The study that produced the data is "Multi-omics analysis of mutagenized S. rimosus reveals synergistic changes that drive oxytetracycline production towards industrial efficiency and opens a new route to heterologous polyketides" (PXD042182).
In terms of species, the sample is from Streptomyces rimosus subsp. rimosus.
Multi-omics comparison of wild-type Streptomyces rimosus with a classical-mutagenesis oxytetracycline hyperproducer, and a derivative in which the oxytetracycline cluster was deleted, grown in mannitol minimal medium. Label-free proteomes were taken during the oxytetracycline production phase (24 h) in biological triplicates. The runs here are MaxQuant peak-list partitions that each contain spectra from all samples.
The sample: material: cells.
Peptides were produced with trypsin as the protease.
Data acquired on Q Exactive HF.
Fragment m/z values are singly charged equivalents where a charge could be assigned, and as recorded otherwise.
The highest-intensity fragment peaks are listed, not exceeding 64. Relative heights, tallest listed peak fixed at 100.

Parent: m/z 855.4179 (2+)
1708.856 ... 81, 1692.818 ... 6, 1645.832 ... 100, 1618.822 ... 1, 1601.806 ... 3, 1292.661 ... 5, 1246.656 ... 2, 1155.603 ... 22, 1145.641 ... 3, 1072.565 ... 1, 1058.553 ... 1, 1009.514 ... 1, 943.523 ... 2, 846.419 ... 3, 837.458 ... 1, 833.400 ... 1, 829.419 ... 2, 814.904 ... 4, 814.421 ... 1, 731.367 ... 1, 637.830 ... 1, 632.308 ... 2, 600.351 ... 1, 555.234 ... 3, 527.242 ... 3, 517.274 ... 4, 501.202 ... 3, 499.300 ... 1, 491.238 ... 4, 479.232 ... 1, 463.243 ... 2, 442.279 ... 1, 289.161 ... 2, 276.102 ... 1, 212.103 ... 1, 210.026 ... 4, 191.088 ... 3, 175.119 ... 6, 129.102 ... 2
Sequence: GM(+15.99)AAAHPDLVVDVENR
Assignment confidence: 0.99
Other contenders: none close
PTMs: oxidation on M2
Elemental formula: C71H116N22O25S
Calculated monoisotopic mass: 1708.8203 Da
Precursor error: +0.6 ppm
Intensity explained: 21%
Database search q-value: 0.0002
Protein match: PTS-dependent dihydroxyacetone kinase, dihydroxyacetone-binding subunit DhaK (dhaK2, A0ABY3ZBZ6)
Species: Streptomyces rimosus
Stretches of unproven order: G1-A3, L9-V10, V11-D12, V13-E14
Fragment annotation:
1708.856 ... 81 "unknown", 1692.818 ... 6 "unknown", 1645.832 ... 100 "unknown", 1618.822 ... 1 "unknown", 1601.806 ... 3 "unknown", 1292.661 ... 5 "y11", 1246.656 ... 2 "unknown", 1155.603 ... 22 "y10", 1145.641 ... 3 "unknown", 1072.565 ... 1 "unknown", 1058.553 ... 1 "y9", 1009.514 ... 1 "unknown", 943.523 ... 2 "y8", 846.419 ... 3 "parent-H2O++", 837.458 ... 1 "unknown", 833.400 ... 1 "unknown", 829.419 ... 2 "unknown", 814.904 ... 4 "unknown", 814.421 ... 1 "unknown", 731.367 ... 1 "y6", 637.830 ... 1 "y11-H2O++", 632.308 ... 2 "unknown", 600.351 ... 1 "unknown", 555.234 ... 3 "b6", 527.242 ... 3 "a6", 517.274 ... 4 "y4", 501.202 ... 3 "unknown", 499.300 ... 1 "unknown", 491.238 ... 4 "b6-CH4SO", 479.232 ... 1 "unknown", 463.243 ... 2 "unknown", 442.279 ... 1 "unknown", 289.161 ... 2 "y2", 276.102 ... 1 "b3", 212.103 ... 1 "b3-CH4SO", 210.026 ... 4 "unknown", 191.088 ... 3 "unknown", 175.119 ... 6 "y1", 129.102 ... 2 "unknown"